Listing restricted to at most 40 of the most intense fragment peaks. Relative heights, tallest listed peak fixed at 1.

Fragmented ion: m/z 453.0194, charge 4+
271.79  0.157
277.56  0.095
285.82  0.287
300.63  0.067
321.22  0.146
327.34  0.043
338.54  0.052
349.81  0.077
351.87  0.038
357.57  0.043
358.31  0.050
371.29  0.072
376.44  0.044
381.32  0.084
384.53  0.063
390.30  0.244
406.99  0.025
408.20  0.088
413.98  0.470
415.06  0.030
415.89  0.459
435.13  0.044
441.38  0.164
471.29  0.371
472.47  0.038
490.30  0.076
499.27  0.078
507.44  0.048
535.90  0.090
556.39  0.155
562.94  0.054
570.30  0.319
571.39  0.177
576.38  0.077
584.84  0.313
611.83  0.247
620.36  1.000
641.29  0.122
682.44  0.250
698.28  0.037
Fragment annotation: 415.89: y3^2, 556.39: y5^2, 584.84: y6^2, 390.30: y6^3, 620.36: y7^2, 413.98: y7^3, 471.29: b2, 570.30: b3, 285.82: b3^2, 641.29: b4, 698.28: b5, 349.81: b5^2, 507.44: y5-H3PO4^2, 535.90: y6-H3PO4^2, 441.38: b7-H3PO4^2, 472.47: b2 isotope
Ranked matches:
1. [TMT6plex]-QLVAGNS[Phospho]PK[TMT6plex]K[TMT6plex] (confident)
Modifications: a TMT 6/10/11-plex tag on the N-terminus, phosphorylation on S7, a TMT 6/10/11-plex tag on K9 and a TMT 6/10/11-plex tag on K10; Formula: C69[13C]12H141N17[15N]3O23P; Precursor error: -2.5 ppm; Stretches of unproven order: Q1-L2, N6-S7, P8-K10

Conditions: The sample is from Homo sapiens. Recorded for this sample: strain: HEK293T; material: cells; extract: phosphopeptide enrichment (Fe-NTA); fraction: 1. The proteins underwent trypsin digestion. Data were collected with CID fragmentation on Orbitrap Fusion Lumos. The fragment scans are low resolution (about ±0.5 m/z).